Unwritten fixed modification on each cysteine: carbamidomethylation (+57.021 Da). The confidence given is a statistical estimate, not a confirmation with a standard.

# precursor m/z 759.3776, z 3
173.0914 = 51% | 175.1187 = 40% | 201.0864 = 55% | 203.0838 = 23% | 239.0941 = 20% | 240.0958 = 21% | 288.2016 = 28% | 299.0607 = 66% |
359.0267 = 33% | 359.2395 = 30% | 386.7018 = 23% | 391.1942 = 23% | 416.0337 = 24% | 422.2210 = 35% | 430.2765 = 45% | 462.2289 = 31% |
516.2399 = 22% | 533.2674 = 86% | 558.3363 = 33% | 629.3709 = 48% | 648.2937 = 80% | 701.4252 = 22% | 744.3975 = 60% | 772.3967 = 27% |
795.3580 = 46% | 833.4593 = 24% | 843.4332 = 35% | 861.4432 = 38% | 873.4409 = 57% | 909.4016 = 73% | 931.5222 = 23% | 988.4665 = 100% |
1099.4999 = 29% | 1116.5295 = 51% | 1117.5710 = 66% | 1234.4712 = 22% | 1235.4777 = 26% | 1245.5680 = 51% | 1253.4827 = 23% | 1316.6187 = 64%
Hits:
1) QLAGYVASAVAEQDEDAQAALR: 99%
Modifications: none
Chemical formula: C96H154N28O36
Monoisotopic mass: 2275.1081 Da
Error: +1.3 ppm
Share of listed intensity explained: 55%
Backbone bonds with an ion: 13 of 21
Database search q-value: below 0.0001
Species: Pseudomonas aeruginosa
Observed mass: 2275.111 Da
Residues the ladder does not order: Q1-Y5, V6-A9, V10-A11
Fragment ions: 173.09 (internal AE-CO), 175.12 (y1), 201.09 (internal AE), 288.20 (y2), 359.24 (y3), 391.19 (internal AGYV), 430.28 (y4), 516.24 (b5-NH3), 533.27 (b5), 558.34 (y5), 629.37 (y6), 744.40 (y7), 772.40 (b8-H2O), 843.43 (b9-H2O), 861.44 (b9), 873.44 (y8), 988.47 (y9), 1099.50 (y10-NH3), 1116.53 (y10), 1245.57 (y11)

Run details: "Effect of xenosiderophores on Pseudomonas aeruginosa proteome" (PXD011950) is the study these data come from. The sample comes from Pseudomonas aeruginosa PAO1. Sample details: strain: PAO1; material: cell lysate; medium: iron-starvation medium. Digestion protease: trypsin. MS/MS acquired on Q Exactive.